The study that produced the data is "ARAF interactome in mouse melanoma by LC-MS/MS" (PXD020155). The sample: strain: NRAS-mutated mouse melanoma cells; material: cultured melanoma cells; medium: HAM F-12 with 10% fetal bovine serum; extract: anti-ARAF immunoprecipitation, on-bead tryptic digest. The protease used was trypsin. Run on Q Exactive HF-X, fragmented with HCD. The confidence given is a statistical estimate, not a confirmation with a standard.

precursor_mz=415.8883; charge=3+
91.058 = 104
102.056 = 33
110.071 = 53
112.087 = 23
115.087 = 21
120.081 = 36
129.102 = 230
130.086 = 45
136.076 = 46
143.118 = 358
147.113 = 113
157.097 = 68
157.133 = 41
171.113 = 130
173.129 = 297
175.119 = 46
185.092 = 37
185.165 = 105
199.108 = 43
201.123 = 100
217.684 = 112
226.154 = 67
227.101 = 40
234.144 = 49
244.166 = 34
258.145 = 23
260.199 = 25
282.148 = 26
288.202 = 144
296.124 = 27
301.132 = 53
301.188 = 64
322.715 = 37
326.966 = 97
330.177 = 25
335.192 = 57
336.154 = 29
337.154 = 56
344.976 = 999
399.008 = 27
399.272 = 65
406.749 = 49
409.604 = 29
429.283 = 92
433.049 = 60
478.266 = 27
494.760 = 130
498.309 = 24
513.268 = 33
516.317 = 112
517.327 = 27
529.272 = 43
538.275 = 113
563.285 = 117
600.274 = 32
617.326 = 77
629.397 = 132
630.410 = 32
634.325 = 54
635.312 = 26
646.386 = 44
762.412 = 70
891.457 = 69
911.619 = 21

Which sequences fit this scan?
AVSPEKAPMTSK
Confidence in the match: high
Lower-ranked matches: nothing close

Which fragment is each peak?
147.113: y1, 234.144: y2, 335.192: y3, 563.285: y5, 282.148: y5^2, 634.325: y6, 762.412: y7, 891.457: y8, 494.760: y9^2, 330.177: y9^3, 538.275: y10^2, 171.113: b2, 258.145: b3, 129.102: y1-18, 130.086: y1-17, 529.272: y10-18^2, 143.118: a2, 102.056: immonium E